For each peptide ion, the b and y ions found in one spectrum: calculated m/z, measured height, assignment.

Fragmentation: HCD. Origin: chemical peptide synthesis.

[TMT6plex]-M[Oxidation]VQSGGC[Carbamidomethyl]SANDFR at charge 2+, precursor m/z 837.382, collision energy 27
175.12	7	y1
322.19	100	y2
377.21	10	b1
437.21	2	y3
476.27	6	b2
551.26	2	y4
604.33	7	b3
622.29	2	y5
691.36	3	b4
709.33	2	y6
748.39	2	b5
926.38	2	y8
983.40	6	y9
1052.47	1	b8
1070.43	7	y10
1123.51	2	b9
1198.49	7	y11
1237.55	2	b10
1297.56	9	y12
1352.58	35	b11
1499.65	2	b12

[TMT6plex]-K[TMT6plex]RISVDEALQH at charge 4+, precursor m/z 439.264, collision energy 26
156.08	53	y1
284.14	2	y2
386.59	24	b6 3+
397.22	2	y3
429.60	18	b7 3+
453.28	35	b8 3+
468.26	2	y4
490.97	12	b9 3+
533.66	19	b10 3+
579.37	9	b6 2+
597.30	3	y5
643.90	28	b7 2+
679.41	100	b8 2+
712.33	1	y6
735.96	60	b9 2+

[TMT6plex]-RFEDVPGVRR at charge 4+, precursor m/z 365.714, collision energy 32
175.12	34	y1
193.64	11	b1 2+
244.16	2	y4 2+
267.17	1	b2 2+
292.68	46	y5 2+
331.69	12	b3 2+
342.22	33	y6 2+
386.27	2	b1
389.21	100	b4 2+
399.73	9	y7 2+
429.25	3	b9 3+
438.74	17	b5 2+
464.25	5	y8 2+
487.27	1	b6 2+
487.31	3	y4
515.78	13	b7 2+
537.79	4	y9 2+
565.31	1	b8 2+
584.36	9	y5
777.41	6	b4
876.48	3	b5
1030.55	2	b7

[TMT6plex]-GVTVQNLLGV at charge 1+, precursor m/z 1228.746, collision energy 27
287.19	2	b1
386.26	11	b2
487.31	15	b3
586.38	37	b4
643.38	2	y6
714.43	34	b5
828.48	40	b6
941.56	83	b7
942.56	2	y9
1054.65	100	b8
1111.67	26	b9

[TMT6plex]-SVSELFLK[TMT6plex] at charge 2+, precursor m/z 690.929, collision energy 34
317.20	60	b1
376.28	100	y1
416.27	56	b2
489.36	57	y2
503.30	23	b3
632.35	78	b4
636.43	62	y3
745.43	68	b5
749.51	46	y4
878.55	16	y5
892.50	49	b6
965.59	43	y6
1005.58	26	b7
1064.66	19	y7

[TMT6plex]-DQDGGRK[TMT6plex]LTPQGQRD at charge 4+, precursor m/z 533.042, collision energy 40
134.04	2	y1
345.20	16	b1
350.67	5	y6 2+
405.90	4	b7 3+
429.72	5	b6 2+
473.26	9	b2
475.23	9	y4
476.61	23	y10 3+
477.28	12	b9 3+
514.63	100	y12 3+
552.31	14	b11 3+
552.97	5	y13 3+
571.32	7	b12 3+
588.28	79	b3
595.66	12	y14 3+
603.28	7	y5
614.01	9	b13 3+
636.37	9	y9 2+
645.30	4	b4
700.34	39	y6
702.33	5	b5
801.38	5	y7
914.47	4	y8

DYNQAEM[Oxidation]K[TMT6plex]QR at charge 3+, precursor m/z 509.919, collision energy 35
175.12	22	y1
279.10	21	b2
303.18	6	y2
330.72	10	y3 2+
393.14	6	b3
404.24	18	y4 2+
468.76	40	y5 2+
504.28	69	y6 2+
521.20	1	b4
568.31	40	y7 2+
625.33	100	y8 2+

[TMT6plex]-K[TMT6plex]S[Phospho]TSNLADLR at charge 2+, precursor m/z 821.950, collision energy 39
175.12	20	y1
288.20	100	y2
403.23	2	y3
474.27	2	y4
587.43	8	b1
701.39	1	y6
788.43	2	y7
889.47	3	y8

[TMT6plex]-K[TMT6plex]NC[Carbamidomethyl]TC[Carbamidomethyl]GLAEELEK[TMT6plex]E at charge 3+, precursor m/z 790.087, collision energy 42
148.06	25	y1
294.22	12	b1 2+
351.24	7	b2 2+
431.25	18	b3 2+
481.78	23	b4 2+
505.32	58	y2
538.79	7	y7 2+
561.79	51	b5 2+
587.43	30	b1
590.30	100	b6 2+
634.36	40	y3
646.85	49	b7 2+
682.36	22	b8 2+
701.47	13	b2
746.89	24	b9 2+
747.45	34	y4
811.41	17	b10 2+
861.50	9	b3
876.49	17	y5
1005.53	12	y6
1076.57	17	y7
1179.60	9	b6